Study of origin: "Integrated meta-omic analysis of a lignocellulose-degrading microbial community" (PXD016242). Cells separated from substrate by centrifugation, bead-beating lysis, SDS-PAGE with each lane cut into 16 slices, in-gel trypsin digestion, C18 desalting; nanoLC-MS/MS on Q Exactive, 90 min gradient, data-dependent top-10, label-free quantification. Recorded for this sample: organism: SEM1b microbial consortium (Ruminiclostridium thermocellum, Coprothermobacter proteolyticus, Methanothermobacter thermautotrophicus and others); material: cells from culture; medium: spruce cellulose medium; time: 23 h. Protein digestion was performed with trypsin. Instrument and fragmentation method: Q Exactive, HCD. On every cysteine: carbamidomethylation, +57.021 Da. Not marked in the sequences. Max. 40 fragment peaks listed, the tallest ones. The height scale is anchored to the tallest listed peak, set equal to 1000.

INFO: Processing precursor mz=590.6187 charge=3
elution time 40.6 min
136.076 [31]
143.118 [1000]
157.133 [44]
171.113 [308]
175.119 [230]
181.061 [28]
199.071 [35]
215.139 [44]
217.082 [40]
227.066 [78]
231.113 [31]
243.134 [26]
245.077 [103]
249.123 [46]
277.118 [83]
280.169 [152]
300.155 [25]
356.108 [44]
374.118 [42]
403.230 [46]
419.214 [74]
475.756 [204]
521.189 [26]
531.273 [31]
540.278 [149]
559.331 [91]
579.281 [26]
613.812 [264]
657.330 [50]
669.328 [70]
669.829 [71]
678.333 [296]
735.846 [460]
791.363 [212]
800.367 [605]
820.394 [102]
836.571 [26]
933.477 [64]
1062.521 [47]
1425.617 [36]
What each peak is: {"175.119": "y1 +R", "403.230": "y3 +VE", "559.331": "y4 +R", "280.169": "y4²⁺", "419.214": "y6²⁺ +YD", "475.756": "y7²⁺ +L", "540.278": "y8²⁺ +E", "613.812": "y9²⁺ +F", "678.333": "y10²⁺ +E", "735.846": "y11²⁺ +D", "800.367": "y12²⁺ +E", "171.113": "b2 +GL", "300.155": "b3 +E", "657.330": "y5-NH3", "820.394": "y6-NH3", "933.477": "y7-NH3", "1062.521": "y8-NH3", "531.273": "y8-H2O²⁺", "669.328": "y10-H2O²⁺", "791.363": "y12-H2O²⁺", "143.118": "a2", "215.139": "int(LE-CO)", "217.082": "int(ED-CO)", "227.066": "int(ED-H2O)", "243.134": "int(LE)", "245.077": "int(ED)", "249.123": "int(EF-CO)", "277.118": "int(EF)", "356.108": "int(EDE-H2O)", "374.118": "int(EDE)", "521.189": "int(EDEF)", "136.076": "Imm-Y", "669.829": "y10-H2O²⁺+i"}
Top hit: GLEDEFELYDRVER
Chance of being right: 0.99
Runners-up: n/a
Mods: none
Molecular formula: C77H116N20O28
Monoisotopic mass: 1768.8268 Da
Error: +4.2 ppm
Share of listed intensity explained: 96%
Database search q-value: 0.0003
Protein match: Citrate synthase (Cthe_3027, A3DJU4)
Position in protein: 358-371
Order not shown by the fragments: G1-L2, Y9-D10, V12-E13